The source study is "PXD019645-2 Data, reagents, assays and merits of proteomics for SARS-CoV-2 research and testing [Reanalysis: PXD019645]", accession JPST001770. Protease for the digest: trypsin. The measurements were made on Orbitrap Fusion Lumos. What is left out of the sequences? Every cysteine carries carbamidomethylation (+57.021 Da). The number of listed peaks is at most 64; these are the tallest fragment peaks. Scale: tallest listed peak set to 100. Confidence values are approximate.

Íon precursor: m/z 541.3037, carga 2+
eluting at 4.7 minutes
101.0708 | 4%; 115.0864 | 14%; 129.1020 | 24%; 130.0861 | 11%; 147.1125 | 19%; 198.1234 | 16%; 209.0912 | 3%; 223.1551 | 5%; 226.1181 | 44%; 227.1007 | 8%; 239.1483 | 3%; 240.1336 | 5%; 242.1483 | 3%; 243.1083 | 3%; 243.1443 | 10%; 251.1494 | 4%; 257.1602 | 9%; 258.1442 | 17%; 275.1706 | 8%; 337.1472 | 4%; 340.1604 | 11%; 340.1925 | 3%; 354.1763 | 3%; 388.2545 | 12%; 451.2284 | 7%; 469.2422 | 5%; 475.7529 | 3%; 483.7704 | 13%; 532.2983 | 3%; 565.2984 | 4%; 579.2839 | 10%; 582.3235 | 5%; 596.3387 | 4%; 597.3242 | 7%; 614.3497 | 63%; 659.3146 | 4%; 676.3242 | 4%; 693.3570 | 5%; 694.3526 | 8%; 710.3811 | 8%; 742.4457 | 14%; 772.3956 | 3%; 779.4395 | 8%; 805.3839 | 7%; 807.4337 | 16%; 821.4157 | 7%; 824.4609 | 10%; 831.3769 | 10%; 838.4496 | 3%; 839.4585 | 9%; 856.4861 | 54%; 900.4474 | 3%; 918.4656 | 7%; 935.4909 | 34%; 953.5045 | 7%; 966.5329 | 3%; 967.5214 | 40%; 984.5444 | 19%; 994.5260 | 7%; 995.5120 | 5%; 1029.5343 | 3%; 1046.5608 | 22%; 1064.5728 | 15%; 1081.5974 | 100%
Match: KEAEHVLQK
Estimated probability: 0.99
Elemental formula: C47H80N14O15; Precursor error: +0.1 ppm; Share of listed intensity explained: 38%; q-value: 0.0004; Stretches of unproven order: A3-V6
Fragment annotation:
* 101.0708 = immonium Q
* 129.1020 = y1-H2O
* 130.0861 = y1-NH3
* 147.1125 = y1
* 240.1336 = b2-H2O
* 257.1602 = y2-H2O
* 258.1442 = b2
* 275.1706 = y2
* 388.2545 = y3
* 532.2983 = parent-H2O^2
* 694.3526 = b6
* 779.4395 = a7
* 807.4337 = b7
* 824.4609 = y7
* 918.4656 = b8-NH3
* 935.4909 = b8
* 953.5045 = y8
* 1081.5974 = parent